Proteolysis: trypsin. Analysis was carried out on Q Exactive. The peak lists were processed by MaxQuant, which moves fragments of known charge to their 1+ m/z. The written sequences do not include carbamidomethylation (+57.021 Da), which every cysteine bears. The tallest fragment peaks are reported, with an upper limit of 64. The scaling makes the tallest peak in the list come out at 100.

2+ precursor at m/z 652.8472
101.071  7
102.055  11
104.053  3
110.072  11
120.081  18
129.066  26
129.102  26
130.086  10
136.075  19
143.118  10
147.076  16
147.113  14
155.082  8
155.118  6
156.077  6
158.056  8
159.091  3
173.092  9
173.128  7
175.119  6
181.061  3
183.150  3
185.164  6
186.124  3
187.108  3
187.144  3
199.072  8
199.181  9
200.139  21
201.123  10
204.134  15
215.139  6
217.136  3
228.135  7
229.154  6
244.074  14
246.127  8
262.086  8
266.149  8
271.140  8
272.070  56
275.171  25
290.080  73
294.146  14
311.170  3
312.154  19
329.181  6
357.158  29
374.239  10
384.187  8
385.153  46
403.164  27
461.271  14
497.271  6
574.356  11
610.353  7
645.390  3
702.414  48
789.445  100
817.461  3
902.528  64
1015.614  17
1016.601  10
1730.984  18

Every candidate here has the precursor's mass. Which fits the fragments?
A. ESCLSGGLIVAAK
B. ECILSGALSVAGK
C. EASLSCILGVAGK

B - ECILSGALSVAGK. Matched b and y fragment ions: 1 for A, 13 for B and 5 for C.

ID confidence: confident
Ions assigned:
* 101.071 = int(GA-CO)
* 102.055 = a1
* 129.066 = int(GA)
* 129.102 = y1-H2O
* 130.086 = y1-NH3
* 147.113 = y1
* 173.128 = int(LS-CO)
* 186.124 = y2-H2O
* 187.108 = y2-NH3
* 201.123 = int(LS)
* 204.134 = y2
* 228.135 = int(VAG)
* 262.086 = a2
* 272.070 = b2-H2O
* 275.171 = y3
* 290.080 = b2
* 329.181 = int(LSGA)
* 374.239 = y4
* 385.153 = b3-H2O
* 403.164 = b3
* 461.271 = y5
* 574.356 = y6
* 645.390 = y7
* 702.414 = y8
* 789.445 = y9
* 902.528 = y10
* 1015.614 = y11